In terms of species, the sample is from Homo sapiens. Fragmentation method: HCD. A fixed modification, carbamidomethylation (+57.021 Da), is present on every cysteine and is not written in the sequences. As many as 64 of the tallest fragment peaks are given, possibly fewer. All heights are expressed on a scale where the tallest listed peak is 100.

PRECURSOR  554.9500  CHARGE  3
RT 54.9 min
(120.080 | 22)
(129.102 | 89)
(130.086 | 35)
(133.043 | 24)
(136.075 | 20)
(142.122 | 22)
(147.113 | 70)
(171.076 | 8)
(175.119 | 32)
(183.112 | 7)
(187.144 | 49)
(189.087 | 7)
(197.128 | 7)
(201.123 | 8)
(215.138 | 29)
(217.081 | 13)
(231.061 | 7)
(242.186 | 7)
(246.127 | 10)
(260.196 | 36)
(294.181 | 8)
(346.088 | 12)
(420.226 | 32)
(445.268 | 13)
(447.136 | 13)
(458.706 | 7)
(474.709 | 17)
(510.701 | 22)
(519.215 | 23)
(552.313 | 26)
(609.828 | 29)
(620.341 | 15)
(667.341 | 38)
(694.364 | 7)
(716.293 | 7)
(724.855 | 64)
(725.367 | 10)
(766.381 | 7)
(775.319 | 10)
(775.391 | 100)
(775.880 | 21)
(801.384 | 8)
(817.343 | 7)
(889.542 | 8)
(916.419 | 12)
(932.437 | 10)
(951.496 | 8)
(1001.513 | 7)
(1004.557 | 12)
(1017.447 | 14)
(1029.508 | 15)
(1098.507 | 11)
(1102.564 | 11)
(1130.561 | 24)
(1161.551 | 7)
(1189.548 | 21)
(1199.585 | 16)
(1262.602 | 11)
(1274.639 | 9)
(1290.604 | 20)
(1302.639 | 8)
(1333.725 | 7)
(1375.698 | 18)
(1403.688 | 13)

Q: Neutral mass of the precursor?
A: 1661.828 Da, found by subtracting 1.00728 from the m/z and multiplying the difference by 3.

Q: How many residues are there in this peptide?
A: 14 residues long.

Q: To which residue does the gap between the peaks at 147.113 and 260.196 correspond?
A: Here the gap is 113.083, a match for leucine or isoleucine (L/I) with its residue mass of 113.084.

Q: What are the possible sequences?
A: ITDDDVDRISLCLK
Certainty: 99%

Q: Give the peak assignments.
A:
ion	m/z
y1	147.11
y2	260.20
y3	420.23
y5	620.34
y7(2+)	445.27
y8	1004.56
y9(2+)	552.31
y10(2+)	609.83
y11(2+)	667.34
y12(2+)	724.86
b2	215.14
y1-18	129.10
y1-17	130.09
y2-18	242.19
y13-18(2+)	766.38
b2-18	197.13
a2	187.14
int IS-18	183.11
int TD-28	189.09
int IS	201.12
int TD	217.08
int DD	231.06
int DDD	346.09
int TDDD	447.14
C(cam) immonium	133.04

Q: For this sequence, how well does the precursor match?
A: The m/z should be 554.9504 in theory, so the error is -0.8 ppm.